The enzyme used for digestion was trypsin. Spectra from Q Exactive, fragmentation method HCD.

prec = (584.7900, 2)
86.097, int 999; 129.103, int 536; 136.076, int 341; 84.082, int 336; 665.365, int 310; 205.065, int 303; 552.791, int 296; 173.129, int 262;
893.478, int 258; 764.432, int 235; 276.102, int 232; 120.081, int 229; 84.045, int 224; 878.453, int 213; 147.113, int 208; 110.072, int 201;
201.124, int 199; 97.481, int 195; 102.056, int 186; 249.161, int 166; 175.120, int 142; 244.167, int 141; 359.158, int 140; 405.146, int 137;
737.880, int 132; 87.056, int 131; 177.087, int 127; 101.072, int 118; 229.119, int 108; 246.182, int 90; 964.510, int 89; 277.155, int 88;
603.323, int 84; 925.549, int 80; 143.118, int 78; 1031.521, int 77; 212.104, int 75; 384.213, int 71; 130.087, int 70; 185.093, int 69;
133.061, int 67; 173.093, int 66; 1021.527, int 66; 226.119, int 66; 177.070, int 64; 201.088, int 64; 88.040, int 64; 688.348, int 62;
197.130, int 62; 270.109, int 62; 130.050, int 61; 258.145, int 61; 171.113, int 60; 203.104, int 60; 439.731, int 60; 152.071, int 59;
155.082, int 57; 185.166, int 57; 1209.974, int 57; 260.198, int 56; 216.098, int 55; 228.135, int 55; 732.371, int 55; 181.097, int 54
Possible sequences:
* M(ox)GAEVYQNLK	99%
Monoisotopic mass: 1167.5594 Da; Share of listed intensity explained: 56%; Backbone bonds with an ion: 7 of 9; Neutral mass: 1167.565 Da; Termini: one end was not made by the enzyme; Residues the ladder does not order: Y6-N8
Assignments: 86.097: immonium L/I | 129.103: y1-18 | 136.076: immonium Y | 84.082: immonium K-17 | 665.365: y5 | 205.065: b2 | 552.791: parent-64(2+) | 893.478: y7 | 764.432: y6 | 276.102: b3 | 84.045: immonium E-18 | 147.113: y1 | 102.056: immonium E | 405.146: b4 | 87.056: immonium N | 101.072: immonium Q | 964.510: y8 | 212.104: b3-64 | 130.087: y1-17 | 1021.527: y9 | 177.070: a2 | 260.198: y2